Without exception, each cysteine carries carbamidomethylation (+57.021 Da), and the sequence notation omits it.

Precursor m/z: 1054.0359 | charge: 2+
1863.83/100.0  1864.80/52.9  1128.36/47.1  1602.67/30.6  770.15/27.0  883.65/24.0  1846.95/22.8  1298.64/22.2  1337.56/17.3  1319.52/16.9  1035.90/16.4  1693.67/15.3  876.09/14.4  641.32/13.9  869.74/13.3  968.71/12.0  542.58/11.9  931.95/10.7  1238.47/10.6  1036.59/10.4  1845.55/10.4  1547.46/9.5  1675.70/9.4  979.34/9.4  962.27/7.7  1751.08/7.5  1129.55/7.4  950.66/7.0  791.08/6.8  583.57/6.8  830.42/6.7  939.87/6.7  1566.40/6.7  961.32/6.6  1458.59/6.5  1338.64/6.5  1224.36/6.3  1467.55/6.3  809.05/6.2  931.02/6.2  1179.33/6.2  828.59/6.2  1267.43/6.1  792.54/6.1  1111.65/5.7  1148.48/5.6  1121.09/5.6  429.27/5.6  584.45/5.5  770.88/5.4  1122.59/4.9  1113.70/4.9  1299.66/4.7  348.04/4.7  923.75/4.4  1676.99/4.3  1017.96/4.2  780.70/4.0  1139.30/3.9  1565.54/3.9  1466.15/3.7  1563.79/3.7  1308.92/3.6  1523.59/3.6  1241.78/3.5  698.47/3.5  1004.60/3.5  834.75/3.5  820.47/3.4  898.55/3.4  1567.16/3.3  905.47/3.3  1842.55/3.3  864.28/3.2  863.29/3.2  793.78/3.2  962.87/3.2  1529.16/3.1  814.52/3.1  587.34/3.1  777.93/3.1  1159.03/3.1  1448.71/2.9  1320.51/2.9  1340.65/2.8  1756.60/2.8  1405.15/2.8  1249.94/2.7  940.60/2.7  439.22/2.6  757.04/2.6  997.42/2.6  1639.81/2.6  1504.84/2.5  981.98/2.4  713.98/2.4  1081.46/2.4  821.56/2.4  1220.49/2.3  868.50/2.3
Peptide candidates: {"LDIYGSCGLCVVEVQGIPK": "99%"}
Mods: only the fixed ones; Chemical formula: C92H151N23O29S2; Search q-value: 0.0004; Source protein: Molybdopterin-dependent oxidoreductase (FXB42_01835, A0A5D0WW32); Position in protein: 41-59; Organism: Acetobacterium wieringae; Observed mass: 2106.057 Da; Residues whose order the peaks leave open: D2-I3, G5-S6, G8-L9, G16-I17, P18-K19
Labelled peaks: y6 = 641.32, y7 = 770.15, y16 2+ = 883.65, b9-H2O = 961.32, y9 = 968.71, b9 = 979.34, y18 2+ = 997.42, y10 = 1128.36, y10 isotope = 1129.55, b10 = 1139.30, b11-H2O = 1220.49, b11 = 1238.47, y12 = 1298.64, y12 isotope = 1299.66, b12-H2O = 1319.52, b12-H2O isotope = 1320.51, b12 = 1337.56, b12 isotope = 1338.64, b13-H2O = 1448.71, y13 = 1458.59, b14-H2O = 1547.46, b14 = 1565.54, y15 = 1602.67, b15-H2O = 1675.70, b15 = 1693.67, b17-NH3 = 1846.95, b17 = 1863.83, b17 isotope = 1864.80

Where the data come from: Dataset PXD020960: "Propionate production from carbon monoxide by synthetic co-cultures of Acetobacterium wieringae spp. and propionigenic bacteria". Organisms in this study: Acetobacterium wieringae and Anaerotignum neopropionicum DSM 3847. Recorded for this sample: strain: Acetobacterium wieringae strain JM + Anaerotignum neopropionicum DSM 3847; material: cell pellet; treatment: carbon monoxide with 20 mM acetate; medium: basal medium with 1 mM formate, 0.1 g/L yeast extract, 20 mM acetate, CO/N2/CO2 (50:30:20) headspace; time: day 15; extract: SDS lysate, in-gel trypsin digest; fraction: gel slice 1. Cleavage enzyme: trypsin. Recorded with CID fragmentation (instrument: LTQ Orbitrap). The fragment scans are low resolution (about ±0.5 m/z).